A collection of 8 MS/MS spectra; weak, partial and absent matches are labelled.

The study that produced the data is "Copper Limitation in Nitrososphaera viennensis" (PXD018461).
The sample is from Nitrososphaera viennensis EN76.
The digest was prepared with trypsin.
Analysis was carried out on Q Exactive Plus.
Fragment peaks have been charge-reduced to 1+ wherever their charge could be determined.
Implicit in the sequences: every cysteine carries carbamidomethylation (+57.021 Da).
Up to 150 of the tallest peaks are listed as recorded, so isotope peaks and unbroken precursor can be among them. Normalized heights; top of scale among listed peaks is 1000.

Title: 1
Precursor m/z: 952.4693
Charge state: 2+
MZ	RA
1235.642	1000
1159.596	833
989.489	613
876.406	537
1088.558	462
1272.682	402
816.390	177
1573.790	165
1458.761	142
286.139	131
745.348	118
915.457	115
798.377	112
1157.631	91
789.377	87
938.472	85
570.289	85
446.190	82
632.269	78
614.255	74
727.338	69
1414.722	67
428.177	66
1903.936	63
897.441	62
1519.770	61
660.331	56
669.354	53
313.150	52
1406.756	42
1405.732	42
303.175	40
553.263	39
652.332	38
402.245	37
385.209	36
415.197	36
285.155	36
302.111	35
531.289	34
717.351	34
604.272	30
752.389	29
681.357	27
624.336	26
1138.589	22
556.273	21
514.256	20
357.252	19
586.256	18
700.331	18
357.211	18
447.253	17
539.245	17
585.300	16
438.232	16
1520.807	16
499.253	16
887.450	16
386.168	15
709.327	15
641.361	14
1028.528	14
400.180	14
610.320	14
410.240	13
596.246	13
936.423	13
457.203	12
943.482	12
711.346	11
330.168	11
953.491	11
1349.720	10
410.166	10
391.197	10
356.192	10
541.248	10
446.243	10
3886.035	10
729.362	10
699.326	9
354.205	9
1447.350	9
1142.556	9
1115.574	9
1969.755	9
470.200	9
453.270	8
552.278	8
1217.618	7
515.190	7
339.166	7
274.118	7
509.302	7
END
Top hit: SGSVDWLAVISEEEVQR
Conf.: 99%
Backbone bonds with an ion: 12 of 16 | Protein match: Putative adenylate kinase (NVIE_022570, A0A060HIW5)
Assignments:
274.12 → DW-CO internal
302.11 → DW internal
303.18 → y2
313.15 → b4-H2O
330.17 → ISE internal
402.25 → y3
415.20 → DWL internal
428.18 → b5-H2O
446.19 → b5
531.29 → y4
604.27 → a6
614.26 → b6-H2O
632.27 → b6
660.33 → y5
727.34 → b7-H2O
745.35 → b7
789.38 → y6
798.38 → b8-H2O
816.39 → b8
876.41 → y7
897.44 → b9-H2O
915.46 → b9
989.49 → y8
1088.56 → y9
1115.57 → b11
1159.60 → y10
1272.68 → y11
1458.76 → y12
1573.79 → y13
1903.94 → precursor

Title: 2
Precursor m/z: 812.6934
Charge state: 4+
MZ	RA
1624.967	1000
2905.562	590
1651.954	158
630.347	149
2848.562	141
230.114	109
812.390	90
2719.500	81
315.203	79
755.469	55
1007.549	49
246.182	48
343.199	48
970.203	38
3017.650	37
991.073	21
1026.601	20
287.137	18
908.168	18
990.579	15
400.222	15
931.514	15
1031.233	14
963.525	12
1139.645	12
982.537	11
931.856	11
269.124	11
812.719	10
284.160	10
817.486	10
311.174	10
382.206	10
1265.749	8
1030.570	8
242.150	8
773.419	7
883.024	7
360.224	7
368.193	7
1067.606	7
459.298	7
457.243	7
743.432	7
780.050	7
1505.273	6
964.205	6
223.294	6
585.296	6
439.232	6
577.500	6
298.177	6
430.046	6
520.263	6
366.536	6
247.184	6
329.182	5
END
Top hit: ASALGGAGGGDRNLASQIPGRVVNISAKPGTEVK
Conf.: 60%
Alternatives: none of these, probability 40%
Assignments:
230.11 → b3
242.15 → QI internal
246.18 → y2
247.18 → y2 isotope
269.12 → ASQ-H2O internal
287.14 → ASQ internal
311.17 → SQI-H2O internal
315.20 → a4
329.18 → SQI internal
343.20 → b4
382.21 → b5-H2O
400.22 → b5
439.23 → b6-H2O
457.24 → b6
585.30 → b8
630.35 → y6
817.49 → y16-H2O++
883.02 → y17++
990.58 → y19++
991.07 → y19++ isotope
1030.57 → y32+++
1139.65 → y22++
1651.95 → y16
2848.56 → y29
2905.56 → y30

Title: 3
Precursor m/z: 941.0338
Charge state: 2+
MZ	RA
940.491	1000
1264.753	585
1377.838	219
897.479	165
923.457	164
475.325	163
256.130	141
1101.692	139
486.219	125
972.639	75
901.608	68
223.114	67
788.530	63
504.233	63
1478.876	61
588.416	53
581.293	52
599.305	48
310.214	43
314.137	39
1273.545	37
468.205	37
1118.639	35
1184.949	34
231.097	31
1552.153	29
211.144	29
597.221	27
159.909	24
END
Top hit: ATTETIYEALTVISKIK
Conf.: 99%
Backbone bonds with an ion: 9 of 16 | Protein match: Succinyl-CoA ligase (ADP-forming) beta subunit (sucC, A0A060HDX2)
Assignments:
231.10 → TE internal
256.13 → b3-H2O
475.33 → y4
486.22 → b5-H2O
504.23 → b5
588.42 → y5
599.31 → b6-H2O
788.53 → y7
901.61 → y8
972.64 → y9
1101.69 → y10
1264.75 → y11
1377.84 → y12
1478.88 → y13

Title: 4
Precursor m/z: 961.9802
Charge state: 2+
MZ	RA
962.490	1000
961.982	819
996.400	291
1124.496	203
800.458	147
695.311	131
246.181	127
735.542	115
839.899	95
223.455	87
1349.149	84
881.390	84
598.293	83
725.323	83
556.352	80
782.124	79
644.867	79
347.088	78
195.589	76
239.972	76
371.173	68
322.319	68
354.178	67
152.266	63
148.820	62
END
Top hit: FRFEDADDKPVEIDVK
Conf.: 90%
Backbone bonds with an ion: 5 of 15 | Protein match: Uncharacterized protein (NVIE_017240, A0A060HKI6)
Assignments:
246.18 → y2
695.31 → b5
725.32 → b12++
996.40 → b8
1124.50 → b9

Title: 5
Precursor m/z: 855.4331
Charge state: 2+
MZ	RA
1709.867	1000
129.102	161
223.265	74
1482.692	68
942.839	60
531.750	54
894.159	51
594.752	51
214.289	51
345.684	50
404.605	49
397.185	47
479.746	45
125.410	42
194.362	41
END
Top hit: KVEDEELEKYAASAK
Conf.: 60%
Alternatives: none of these, probability 40%
Assignments:
129.10 → y1-H2O
1482.69 → y13
1709.87 → precursor

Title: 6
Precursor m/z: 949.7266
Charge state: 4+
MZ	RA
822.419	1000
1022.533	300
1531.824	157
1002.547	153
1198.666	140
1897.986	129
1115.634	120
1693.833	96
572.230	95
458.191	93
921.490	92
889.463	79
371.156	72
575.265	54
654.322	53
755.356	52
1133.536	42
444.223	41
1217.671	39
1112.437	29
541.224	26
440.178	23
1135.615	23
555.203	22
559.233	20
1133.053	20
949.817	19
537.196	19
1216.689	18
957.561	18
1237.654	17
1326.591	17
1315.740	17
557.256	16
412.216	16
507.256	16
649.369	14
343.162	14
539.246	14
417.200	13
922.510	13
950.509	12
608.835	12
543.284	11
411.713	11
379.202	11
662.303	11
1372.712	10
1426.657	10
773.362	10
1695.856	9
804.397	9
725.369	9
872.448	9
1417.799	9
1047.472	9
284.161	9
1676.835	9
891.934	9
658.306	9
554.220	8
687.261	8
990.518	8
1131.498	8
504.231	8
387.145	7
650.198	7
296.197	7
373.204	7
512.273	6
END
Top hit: ASTTDVSKVILTVTDPSADSNPGSTDTITVPAFQMTK
Conf.: 90%
Backbone bonds with an ion: 17 of 36 | Protein match: Uncharacterized protein (NVIE_016740, A0A060HS03)
Assignments:
343.16 → b4-H2O
371.16 → DPSA internal
379.20 → y3
411.71 → y7++
417.20 → TTDV internal
444.22 → PAFQ internal
458.19 → b5-H2O
507.26 → y4
557.26 → b6-H2O
559.23 → PGSTDT internal
572.23 → PSADSN internal
575.27 → b6
608.84 → b12++
649.37 → b13-H2O++
654.32 → y5
662.30 → b7
725.37 → y6
773.36 → b8-NH3
804.40 → y7-H2O
822.42 → y7
872.45 → b9-NH3
889.46 → b9
921.49 → y8
1002.55 → b10
1022.53 → y9
1115.63 → b11
1133.05 → y22++
1135.62 → y10
1198.67 → b12-H2O
1216.69 → b12
1315.74 → b13
1531.82 → b15
1676.84 → y16-NH3
1693.83 → y16

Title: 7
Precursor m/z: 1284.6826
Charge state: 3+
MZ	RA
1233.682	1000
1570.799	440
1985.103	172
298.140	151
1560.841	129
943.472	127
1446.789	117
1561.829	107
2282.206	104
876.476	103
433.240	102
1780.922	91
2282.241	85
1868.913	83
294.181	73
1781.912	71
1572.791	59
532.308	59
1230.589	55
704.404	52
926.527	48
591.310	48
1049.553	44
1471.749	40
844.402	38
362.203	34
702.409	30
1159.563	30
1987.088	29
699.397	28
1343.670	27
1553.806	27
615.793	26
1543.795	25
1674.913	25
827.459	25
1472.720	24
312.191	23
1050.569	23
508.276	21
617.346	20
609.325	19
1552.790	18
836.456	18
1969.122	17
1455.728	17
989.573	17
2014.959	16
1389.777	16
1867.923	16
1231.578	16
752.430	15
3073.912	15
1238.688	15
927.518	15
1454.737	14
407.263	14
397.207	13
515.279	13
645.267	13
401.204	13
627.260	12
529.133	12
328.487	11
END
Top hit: ATEDEVKAVSEALQVPAEPLTINGGVPFLSSGIVANTK
Conf.: 99%
Backbone bonds with an ion: 19 of 37 | Protein match: Translation initiation factor 6 (eIF-6, A0A060HTC3)
Assignments:
294.18 → PLT-H2O internal
298.14 → PAE internal
312.19 → PLT internal
362.20 → y3
397.21 → VPAE internal
401.20 → SEAL internal
433.24 → y4
508.28 → PAEPL internal
515.28 → y5-NH3
532.31 → y5
609.33 → PAEPLT internal
615.79 → b12++
617.35 → y12++
627.26 → b6-H2O
645.27 → b6
702.41 → y7
844.40 → b8
876.48 → y9
943.47 → b9
989.57 → y10
1159.56 → b11
1230.59 → b12
1233.68 → y12
1343.67 → b13
1389.78 → y14
1446.79 → y15
1471.75 → b14
1543.80 → y16-NH3
1552.79 → b15-H2O
1553.81 → b15-H2O isotope
1560.84 → y16
1570.80 → b15
1867.92 → b18
1985.10 → y20
2282.24 → y23

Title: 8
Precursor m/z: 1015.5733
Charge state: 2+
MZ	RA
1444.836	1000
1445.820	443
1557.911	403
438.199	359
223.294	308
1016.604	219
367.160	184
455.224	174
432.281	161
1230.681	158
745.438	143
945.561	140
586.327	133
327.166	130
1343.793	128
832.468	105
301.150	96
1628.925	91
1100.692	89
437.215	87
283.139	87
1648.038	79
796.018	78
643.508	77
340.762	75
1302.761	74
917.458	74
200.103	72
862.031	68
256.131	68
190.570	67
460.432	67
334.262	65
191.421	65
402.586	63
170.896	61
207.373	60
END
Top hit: QATTAITLDVAISELAATLK
Conf.: 99%
Backbone bonds with an ion: 11 of 19 | Protein match: Putative surface-associated Ca2+-binding protein, hemolysin-type (NVIE_001010, A0A060HM75)
Assignments:
200.10 → b2
283.14 → b3-H2O
301.15 → b3
432.28 → y4
455.22 → b5-H2O
586.33 → b6
745.44 → y7
832.47 → y8
945.56 → y9
1230.68 → y12
1343.79 → y13
1444.84 → y14
1557.91 → y15
1628.93 → y16